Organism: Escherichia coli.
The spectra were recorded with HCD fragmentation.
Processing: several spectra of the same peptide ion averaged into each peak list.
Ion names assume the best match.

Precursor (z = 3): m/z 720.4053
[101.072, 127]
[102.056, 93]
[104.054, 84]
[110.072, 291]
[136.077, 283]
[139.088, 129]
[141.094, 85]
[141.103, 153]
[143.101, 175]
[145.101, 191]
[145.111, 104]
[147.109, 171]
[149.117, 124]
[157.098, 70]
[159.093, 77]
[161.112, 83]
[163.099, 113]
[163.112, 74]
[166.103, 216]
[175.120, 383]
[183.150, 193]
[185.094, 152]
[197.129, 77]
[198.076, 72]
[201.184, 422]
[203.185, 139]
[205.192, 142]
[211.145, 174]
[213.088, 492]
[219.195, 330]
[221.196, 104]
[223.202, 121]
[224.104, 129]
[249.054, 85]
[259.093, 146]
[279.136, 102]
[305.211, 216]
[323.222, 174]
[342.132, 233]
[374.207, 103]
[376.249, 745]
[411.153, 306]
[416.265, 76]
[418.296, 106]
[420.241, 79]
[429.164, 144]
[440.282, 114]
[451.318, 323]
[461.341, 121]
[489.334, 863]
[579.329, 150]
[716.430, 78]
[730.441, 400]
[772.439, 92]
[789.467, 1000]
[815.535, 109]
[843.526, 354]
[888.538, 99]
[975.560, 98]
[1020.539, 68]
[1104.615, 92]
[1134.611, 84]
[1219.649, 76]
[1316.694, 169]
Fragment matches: y1 +R (175.120); y3 +LQ (416.265); y4 +Y (579.329); y6 +PL (789.467); y7 +V (888.538); y8 +S (975.560); y9 +E (1104.615); y10 +D (1219.649); y11 +P (1316.694); b1 +[iTRAQ8plex]-A (376.249); b2 +I (489.334); b5 +PSG (730.441); b6 +I (843.526); y6-NH3 (772.439); a2 (461.341); a6 (815.535); internal PS-CO (157.098); internal IP-CO (183.150); internal PS (185.094); internal VP (197.129); internal IP (211.145); internal PD (213.088); internal PDE (342.132); internal PLY (374.207); internal PDES (429.164); immonium Q (101.072); immonium E (102.056); immonium Y (136.077); tag ion (305.211)
Call: [iTRAQ8plex]-AIPSGIPDESVPLYLQR
How sure: high, 99%
Modifications: an iTRAQ 8-plex tag on the N-terminus
Molecular formula: C91[13C]7H159N24[15N]O29
Calculated monoisotopic mass: 2158.1941 Da
Organism: Escherichia coli
Residues the ladder does not order: P3-G5, P12-L13, L15-Q16